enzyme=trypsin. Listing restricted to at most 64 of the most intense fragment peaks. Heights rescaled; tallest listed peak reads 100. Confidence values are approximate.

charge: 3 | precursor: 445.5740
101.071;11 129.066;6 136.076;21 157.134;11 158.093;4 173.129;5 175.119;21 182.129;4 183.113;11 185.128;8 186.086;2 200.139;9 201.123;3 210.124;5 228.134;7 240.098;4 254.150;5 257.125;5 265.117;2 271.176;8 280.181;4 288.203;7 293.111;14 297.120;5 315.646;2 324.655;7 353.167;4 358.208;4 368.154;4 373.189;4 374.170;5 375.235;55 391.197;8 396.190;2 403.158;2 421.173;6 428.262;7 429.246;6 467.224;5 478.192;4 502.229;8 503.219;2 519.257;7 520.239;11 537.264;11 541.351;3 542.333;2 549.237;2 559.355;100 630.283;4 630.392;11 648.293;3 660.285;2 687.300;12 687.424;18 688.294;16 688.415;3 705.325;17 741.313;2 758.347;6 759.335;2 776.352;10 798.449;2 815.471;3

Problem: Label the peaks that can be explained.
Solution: [(559.355, "y5"), (375.235, "y3"), (136.076, "imm(Y)"), (175.119, "y1"), (705.325, "b6"), (688.294, "b6-NH3"), (293.111, "internal YE"), (183.113, "internal SI-H2O"), (157.134, "internal AL-CO"), (630.392, "y6"), (520.239, "b4"), (101.071, "a1"), (776.352, "b7"), (200.139, "a2"), (391.197, "b3"), (271.176, "y2-NH3"), (185.128, "internal AL"), (502.229, "b4-H2O"), (288.203, "y2"), (428.262, "y4-H2O"), (228.134, "b2"), (429.246, "y4-NH3"), (758.347, "b7-H2O"), (421.173, "internal YEQ"), (129.066, "internal GA"), (173.129, "internal SI-CO"), (374.170, "b3-NH3"), (210.124, "b2-H2O"), (257.125, "internal QGA"), (630.283, "b5-H2O"), (478.192, "internal YEQG"), (280.181, "y5++"), (358.208, "y3-NH3"), (158.093, "y1-NH3"), (373.189, "b3-H2O"), (648.293, "b5"), (201.123, "internal SI"), (815.471, "y8"), (759.335, "b7-NH3"), (403.158, "internal YEQ-H2O"), (186.086, "internal QG"), (542.333, "y5-NH3"), (798.449, "y8-NH3"), (265.117, "internal YE-CO")]

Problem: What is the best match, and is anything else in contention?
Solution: {"QVYEQGALASIR": 0.99}

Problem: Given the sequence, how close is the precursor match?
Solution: Against the calculated m/z of 445.5736, the error is +0.9 ppm.

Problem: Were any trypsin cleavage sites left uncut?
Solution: None were missed.